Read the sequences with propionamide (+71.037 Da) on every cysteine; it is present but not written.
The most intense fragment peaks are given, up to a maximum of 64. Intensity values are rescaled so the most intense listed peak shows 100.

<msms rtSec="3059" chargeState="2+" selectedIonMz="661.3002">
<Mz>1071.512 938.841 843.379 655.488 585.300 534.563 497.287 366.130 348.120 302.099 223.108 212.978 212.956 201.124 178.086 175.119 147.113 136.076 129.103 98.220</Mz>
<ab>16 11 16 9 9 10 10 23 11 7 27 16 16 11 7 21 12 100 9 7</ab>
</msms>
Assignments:
| m/z | ion |
|---|---|
| 129.103 | y1-H2O |
| 136.076 | imm Y |
| 147.113 | y1 |
| 223.108 | a2 |
| 348.120 | b3-H2O |
| 366.130 | b3 |
| 585.300 | y4 |
| 843.379 | y6 |
| 1071.512 | y8 |
Top hit: YSDIEEFYQK (prob. 99%)
Calculated mass: 1320.5874 Da | Matched intensity: 64% | Bond coverage: 5 of 9 | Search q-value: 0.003 | Neutral mass: 1320.586 Da | Order taken from the database: Y1-S2, F7-Q9

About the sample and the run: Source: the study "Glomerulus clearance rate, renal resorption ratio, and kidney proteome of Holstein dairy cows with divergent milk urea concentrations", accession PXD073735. The sample was taken from Bos taurus. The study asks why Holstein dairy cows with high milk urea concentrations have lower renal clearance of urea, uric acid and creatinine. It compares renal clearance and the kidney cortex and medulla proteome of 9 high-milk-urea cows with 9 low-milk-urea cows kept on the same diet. Recorded for this sample: strain: German Holstein; material: kidney cortex and medulla; medium: total mixed ration, 15% crude protein. Digestion was done with trypsin. Spectrometer: Q Exactive HF.